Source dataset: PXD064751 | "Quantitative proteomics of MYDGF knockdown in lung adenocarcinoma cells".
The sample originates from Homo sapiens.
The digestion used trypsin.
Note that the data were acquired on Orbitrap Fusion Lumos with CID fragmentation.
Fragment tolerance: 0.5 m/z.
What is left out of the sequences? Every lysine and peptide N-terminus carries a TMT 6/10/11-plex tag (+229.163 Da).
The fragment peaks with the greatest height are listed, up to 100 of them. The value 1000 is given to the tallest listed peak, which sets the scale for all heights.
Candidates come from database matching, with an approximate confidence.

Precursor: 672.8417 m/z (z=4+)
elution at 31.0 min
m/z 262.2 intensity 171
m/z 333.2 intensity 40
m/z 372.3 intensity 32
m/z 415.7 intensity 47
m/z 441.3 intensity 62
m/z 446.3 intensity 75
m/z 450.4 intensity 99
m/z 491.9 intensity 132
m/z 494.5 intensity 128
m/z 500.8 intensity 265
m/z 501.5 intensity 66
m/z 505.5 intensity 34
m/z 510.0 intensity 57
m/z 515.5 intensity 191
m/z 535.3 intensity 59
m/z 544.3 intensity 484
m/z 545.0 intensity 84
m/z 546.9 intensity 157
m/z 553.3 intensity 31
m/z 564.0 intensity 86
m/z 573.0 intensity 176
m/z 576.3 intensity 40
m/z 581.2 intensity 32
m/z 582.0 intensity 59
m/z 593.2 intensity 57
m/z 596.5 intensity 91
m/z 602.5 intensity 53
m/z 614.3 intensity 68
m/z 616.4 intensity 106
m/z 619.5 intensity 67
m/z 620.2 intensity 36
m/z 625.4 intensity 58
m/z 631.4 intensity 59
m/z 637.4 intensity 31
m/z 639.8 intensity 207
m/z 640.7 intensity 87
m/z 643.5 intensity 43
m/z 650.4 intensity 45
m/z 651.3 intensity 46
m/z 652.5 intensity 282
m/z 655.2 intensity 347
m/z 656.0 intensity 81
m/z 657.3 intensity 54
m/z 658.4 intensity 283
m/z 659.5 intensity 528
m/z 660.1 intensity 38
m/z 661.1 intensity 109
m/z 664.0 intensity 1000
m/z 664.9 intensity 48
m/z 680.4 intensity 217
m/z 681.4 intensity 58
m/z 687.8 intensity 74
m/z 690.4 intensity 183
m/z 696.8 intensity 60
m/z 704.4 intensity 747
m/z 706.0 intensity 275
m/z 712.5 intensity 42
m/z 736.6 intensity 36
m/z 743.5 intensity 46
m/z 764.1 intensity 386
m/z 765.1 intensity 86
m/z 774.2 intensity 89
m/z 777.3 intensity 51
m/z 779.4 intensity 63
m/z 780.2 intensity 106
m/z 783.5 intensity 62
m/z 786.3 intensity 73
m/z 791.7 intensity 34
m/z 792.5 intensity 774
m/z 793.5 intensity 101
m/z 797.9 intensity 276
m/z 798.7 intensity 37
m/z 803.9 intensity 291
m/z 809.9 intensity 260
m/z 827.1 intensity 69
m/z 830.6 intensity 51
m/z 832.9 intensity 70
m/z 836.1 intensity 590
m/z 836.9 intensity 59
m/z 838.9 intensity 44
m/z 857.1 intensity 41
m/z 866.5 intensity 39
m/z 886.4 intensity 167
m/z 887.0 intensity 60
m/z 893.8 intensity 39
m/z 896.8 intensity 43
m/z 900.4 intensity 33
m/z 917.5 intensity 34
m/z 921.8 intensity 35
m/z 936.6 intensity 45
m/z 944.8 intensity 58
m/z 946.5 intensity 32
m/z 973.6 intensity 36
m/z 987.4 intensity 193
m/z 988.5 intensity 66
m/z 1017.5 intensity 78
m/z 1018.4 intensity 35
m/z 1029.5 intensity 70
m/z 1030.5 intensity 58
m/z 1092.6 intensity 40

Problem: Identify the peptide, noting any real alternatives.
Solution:
#1 ATLVESSTSGFTPGGGGSSVSM(ox)IASR (0.99)

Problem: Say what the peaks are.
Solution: 792.5 = y17^2+; 836.1 = y18^2+; 764.1 = y16^2+; 680.4 = y6; 639.8 = y14^2+; 515.5 = b3; 690.4 = y15^2+; 262.2 = y2; 886.4 = y19^2+; 596.5 = b4-H2O; 446.3 = y4; 614.3 = b4; 779.4 = y7; 681.4 = y6 iso1; 593.2 = y5; 830.6 = b6; 743.5 = b5; 333.2 = y3; 866.5 = y8; 917.5 = b7